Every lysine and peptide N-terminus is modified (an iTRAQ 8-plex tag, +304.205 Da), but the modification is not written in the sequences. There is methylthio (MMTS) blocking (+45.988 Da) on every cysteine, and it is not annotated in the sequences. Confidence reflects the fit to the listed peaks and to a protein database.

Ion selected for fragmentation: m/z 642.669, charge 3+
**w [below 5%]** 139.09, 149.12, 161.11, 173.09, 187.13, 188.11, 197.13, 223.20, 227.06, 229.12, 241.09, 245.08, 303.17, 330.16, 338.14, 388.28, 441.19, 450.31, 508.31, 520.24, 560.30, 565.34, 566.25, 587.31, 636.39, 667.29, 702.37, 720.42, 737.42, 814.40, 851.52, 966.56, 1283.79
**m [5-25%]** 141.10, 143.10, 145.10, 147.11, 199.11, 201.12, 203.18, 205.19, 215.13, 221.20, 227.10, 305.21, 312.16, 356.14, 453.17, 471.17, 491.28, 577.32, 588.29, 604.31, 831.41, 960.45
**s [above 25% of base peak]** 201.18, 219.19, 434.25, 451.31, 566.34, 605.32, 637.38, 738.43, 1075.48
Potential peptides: {"EGNPEEDLTADK": "99%"}
Formula: C67[13C]14H132N20[15N]2O31 | Monoisotopic mass: 1924.9839 Da | Explained intensity: 68% | Cleavages seen: 11 of 11 | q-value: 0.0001 | From protein: Macrophage-capping protein (CAPG, P40121) | Location: 232-243 | Measured neutral mass: 1924.985 Da
Assigned peaks: b3+ 605.32, y2+ 566.34, y1+ 451.31, b7+ 1075.48, y3+ 637.38, y4+ 738.43, b1+ 434.25, int. PEED 471.17, int. PE 227.10, b5+ 831.41, b2+ 491.28, int. PEE 356.14, int. PE-CO 199.11, a3+ 577.32, b3-NH3+ 588.29, b6+ 960.45, int. DL-CO 201.12, intact tag 305.21, int. TA 173.09, b4+ 702.37, b3-H2O+ 587.31, int. DL 229.12, y4-H2O+ 720.42, y5+ 851.52

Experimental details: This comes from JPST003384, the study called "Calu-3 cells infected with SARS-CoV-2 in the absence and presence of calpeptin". Origin (species): Homo sapiens. Sample details: strain: Calu-3; material: cells. Proteolytic enzyme: trypsin. MS/MS acquired on TripleTOF 5600.